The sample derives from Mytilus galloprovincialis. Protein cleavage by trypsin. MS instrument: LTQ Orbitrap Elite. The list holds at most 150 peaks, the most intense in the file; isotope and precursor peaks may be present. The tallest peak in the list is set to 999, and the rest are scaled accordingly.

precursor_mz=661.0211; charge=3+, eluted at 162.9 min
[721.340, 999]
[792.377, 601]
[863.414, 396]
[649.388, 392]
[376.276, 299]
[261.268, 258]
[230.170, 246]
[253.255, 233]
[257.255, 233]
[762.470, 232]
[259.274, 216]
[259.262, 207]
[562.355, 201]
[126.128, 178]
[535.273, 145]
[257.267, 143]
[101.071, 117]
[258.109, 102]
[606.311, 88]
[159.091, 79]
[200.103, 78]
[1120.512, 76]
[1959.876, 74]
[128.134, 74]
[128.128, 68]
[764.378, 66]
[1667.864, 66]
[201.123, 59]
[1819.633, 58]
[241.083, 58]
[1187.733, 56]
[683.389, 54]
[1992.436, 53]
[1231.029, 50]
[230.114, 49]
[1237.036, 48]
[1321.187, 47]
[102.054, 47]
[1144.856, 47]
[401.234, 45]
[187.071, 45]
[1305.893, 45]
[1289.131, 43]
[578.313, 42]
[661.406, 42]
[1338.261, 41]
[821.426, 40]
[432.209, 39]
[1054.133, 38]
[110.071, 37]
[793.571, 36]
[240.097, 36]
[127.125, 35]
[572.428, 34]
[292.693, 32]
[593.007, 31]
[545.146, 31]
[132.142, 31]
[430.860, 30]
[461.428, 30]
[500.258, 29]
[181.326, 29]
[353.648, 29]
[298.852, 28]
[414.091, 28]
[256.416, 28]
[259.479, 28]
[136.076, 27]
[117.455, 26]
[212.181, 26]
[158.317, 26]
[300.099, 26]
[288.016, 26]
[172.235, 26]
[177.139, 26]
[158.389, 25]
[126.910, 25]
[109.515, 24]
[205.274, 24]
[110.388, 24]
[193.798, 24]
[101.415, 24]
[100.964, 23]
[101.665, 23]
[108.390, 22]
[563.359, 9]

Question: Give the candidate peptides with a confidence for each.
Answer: [TMT6plex]-SSMADAAQEVLSWK[TMT6plex]
Estimated confidence: 99%
Not ruled out: n/a

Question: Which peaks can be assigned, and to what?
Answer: y1 at 376.276, y2 at 562.355, y3 at 649.388, y4 at 762.470, b3 at 535.273, b4 at 606.311, b5 at 721.340, b6 at 792.377, b7 at 863.414, b9 at 1120.512, a4 at 578.313, a6 at 764.378, internal-AD at 187.071, internal-AQ at 200.103, internal-LS at 201.123, internal-QE-CO at 230.114, internal-QE-H2O at 240.097, internal-QE at 258.109, imm Q at 101.071, imm E at 102.054, imm W at 159.091, cleaved tag at 230.170, reporter ion at 126.128, reporter ion at 127.125, reporter ion at 128.128, reporter ion at 128.134, y2 13C at 563.359